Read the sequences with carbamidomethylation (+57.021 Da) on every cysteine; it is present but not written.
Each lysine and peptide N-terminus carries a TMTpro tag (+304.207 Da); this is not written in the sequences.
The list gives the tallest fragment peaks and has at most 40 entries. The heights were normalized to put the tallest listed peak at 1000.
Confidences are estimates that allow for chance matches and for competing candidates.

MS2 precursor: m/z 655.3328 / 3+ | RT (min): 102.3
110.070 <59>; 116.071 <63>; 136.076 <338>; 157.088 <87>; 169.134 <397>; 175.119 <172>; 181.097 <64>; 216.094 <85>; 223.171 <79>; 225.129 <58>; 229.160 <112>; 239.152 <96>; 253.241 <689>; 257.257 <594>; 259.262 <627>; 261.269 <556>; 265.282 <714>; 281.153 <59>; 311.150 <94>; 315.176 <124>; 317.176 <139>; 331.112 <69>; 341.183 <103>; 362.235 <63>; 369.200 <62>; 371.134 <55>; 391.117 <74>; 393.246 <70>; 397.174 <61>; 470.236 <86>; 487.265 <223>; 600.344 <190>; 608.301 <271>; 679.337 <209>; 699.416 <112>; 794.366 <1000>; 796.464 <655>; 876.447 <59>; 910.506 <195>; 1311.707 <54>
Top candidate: GMDADPYNPVLPTNR, 99%
Precursor error: -1.4 ppm | Bonds covered: 10 of 14 | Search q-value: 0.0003 | Observed mass: 1962.977 Da
Peak identities: 175.119 (y1 +R) | 487.265 (y4 +PTN) | 600.344 (y5 +L) | 699.416 (y6 +V) | 796.464 (y7 +P) | 910.506 (y8 +N) | 362.235 (b1 +G) | 608.301 (b3 +MD) | 679.337 (b4 +A) | 794.366 (b5 +D) | 470.236 (y4-NH3) | 136.076 (immonium Y)

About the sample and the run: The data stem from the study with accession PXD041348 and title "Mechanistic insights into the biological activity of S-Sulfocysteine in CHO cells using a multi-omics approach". The sample derives from Cricetulus griseus. Recorded for this sample: run type: fraction series; strain: CHO-K1 GS; material: cells; extract: tryptic peptides, high pH reversed-phase fraction; fraction: fraction 2. Proteolytic enzyme: trypsin. The experiment used timsTOF Pro as its mass spectrometer.